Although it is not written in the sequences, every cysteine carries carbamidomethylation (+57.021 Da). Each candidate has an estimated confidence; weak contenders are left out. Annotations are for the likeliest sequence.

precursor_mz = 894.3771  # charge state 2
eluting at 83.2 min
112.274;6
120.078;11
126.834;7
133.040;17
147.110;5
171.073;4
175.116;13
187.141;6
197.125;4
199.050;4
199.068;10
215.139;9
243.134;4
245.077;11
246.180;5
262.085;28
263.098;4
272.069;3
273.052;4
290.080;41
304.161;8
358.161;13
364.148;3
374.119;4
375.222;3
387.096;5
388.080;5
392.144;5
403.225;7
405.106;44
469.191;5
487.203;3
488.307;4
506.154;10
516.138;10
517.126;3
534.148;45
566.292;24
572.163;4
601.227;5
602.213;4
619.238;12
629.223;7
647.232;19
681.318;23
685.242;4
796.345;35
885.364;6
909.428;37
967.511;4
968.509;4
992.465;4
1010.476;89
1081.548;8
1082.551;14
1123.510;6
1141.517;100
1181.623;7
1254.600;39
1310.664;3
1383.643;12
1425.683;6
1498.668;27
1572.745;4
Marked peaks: 1141.517 -> y9 | 1010.476 -> y8 | 534.148 -> b4 | 405.106 -> b3 | 290.080 -> b2 | 1254.600 -> y10 | 909.428 -> y7 | 796.345 -> y6 | 262.085 -> a2 | 1498.668 -> y12 | 566.292 -> y4 | 681.318 -> y5 | 647.232 -> b5 | 358.161 -> internal-DEL | 1383.643 -> y11 | 619.238 -> a5 | 245.077 -> internal-ED | 516.138 -> b4-H2O | 506.154 -> a4 | 304.161 -> y2 | 403.225 -> y3 | 629.223 -> b5-H2O | 885.364 -> precursor-H2O(2+) | 1123.510 -> y9-H2O | 387.096 -> b3-H2O | 374.119 -> internal-EDE | 243.134 -> internal-EL | 992.465 -> y8-H2O | 272.069 -> b2-H2O | 487.203 -> internal-EDEL
Likeliest peptide: CEDELMTLDDYVER
Confidence: very strong, 99%
Molecular formula: C73H114N18O30S2; Calculated monoisotopic mass: 1786.7390 Da; Bond coverage: 11 of 13; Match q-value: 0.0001
Likely interfering peptide: LTFDEVNSQTYLEVK [z=2] - 215.139 -> b2 | 246.180 -> y2 | 375.222 -> y3 | 488.307 -> y4 | 967.511 -> y8 | 1081.548 -> y9

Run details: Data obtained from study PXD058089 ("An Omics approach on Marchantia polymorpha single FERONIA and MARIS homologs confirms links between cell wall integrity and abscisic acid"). Sample from Marchantia polymorpha. Conditions of this sample: run type: fraction series; material: thallus with rhizoids; pooled conditions: Tak-1, Tak-2, Mpfer-1, Mpmri-1; extract: strong cation exchange fractionation; fraction: SCX fraction 5. Proteolytic enzyme: trypsin. Acquired on Q Exactive Plus with HCD.